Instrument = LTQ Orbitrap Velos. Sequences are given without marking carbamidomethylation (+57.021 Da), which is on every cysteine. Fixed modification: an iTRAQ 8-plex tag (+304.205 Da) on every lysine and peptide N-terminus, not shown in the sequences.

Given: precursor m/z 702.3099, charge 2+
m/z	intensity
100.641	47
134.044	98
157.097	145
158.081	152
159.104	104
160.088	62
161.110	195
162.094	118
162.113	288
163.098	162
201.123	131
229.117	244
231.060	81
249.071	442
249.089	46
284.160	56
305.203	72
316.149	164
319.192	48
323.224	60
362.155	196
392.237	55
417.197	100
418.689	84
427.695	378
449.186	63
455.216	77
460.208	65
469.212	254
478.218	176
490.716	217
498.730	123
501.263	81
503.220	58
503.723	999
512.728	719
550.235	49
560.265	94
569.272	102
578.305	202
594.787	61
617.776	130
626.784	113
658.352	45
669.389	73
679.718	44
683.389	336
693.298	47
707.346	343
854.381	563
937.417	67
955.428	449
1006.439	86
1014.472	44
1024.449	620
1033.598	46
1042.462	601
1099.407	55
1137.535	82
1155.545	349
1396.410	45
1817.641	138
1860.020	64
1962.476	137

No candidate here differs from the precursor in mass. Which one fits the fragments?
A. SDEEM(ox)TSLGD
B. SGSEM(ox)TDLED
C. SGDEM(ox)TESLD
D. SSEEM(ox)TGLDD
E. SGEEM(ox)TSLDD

Option: E; peptide: SGEEM(ox)TSLDD.

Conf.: 99%
Annotated peaks: 1024.449 is b(7)-H2O | 1042.462 is b(7) | 854.381 is b(5) | 955.428 is b(6) | 249.071 is y(2) | 1155.545 is b(8) | 707.346 is b(4) | 578.305 is b(3) | 362.155 is y(3) | 316.149 is internal-SLD | 417.197 is internal-TSLD | 134.044 is y(1) | 1137.535 is b(8)-H2O | 231.060 is y(2)-H2O | 937.417 is b(6)-H2O | 449.186 is y(4) | 392.237 is b(1) | 550.235 is y(5) | 693.298 is precursor-H2O++ | 1014.472 is a(7)